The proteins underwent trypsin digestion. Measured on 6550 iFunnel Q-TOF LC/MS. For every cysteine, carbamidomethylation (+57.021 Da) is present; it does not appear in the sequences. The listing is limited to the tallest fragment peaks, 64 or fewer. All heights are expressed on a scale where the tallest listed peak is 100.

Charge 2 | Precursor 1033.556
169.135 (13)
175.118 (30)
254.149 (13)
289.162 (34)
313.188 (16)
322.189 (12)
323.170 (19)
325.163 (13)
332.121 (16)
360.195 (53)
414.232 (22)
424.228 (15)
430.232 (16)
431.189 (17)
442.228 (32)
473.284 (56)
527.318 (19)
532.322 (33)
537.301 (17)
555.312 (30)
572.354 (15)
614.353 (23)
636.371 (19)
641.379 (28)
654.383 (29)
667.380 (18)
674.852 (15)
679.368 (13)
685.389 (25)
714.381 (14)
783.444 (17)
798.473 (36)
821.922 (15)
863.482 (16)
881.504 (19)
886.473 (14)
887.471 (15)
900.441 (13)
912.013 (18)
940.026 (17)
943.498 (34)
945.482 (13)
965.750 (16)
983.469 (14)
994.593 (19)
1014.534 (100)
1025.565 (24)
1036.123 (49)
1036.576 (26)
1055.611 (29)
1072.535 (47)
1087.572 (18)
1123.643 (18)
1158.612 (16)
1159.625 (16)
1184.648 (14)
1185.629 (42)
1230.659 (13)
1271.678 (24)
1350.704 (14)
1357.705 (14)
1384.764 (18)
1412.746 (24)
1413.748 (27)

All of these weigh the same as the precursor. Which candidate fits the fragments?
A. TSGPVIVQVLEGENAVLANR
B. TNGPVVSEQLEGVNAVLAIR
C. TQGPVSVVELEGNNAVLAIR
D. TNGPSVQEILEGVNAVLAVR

Answer: A

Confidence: 0.99
Peaks accounted for: y_1 = 175.118, int(GPV) = 254.149, y_2 = 289.162, y_3 = 360.195, a_5 = 414.232, b_5 = 442.228, y_4 = 473.284, a_6 = 527.318, b_6-H2O = 537.301, b_6 = 555.312, y_5 = 572.354, b_7-H2O = 636.371, b_7 = 654.383, b_9-H2O = 863.482, b_9 = 881.504, y_8 = 886.473, y_8 13C = 887.471, y_9 = 943.498, b_10 = 994.593, y_10 = 1072.535, b_11 = 1123.643, y_11 = 1185.629, y_13 = 1412.746, y_13 13C = 1413.748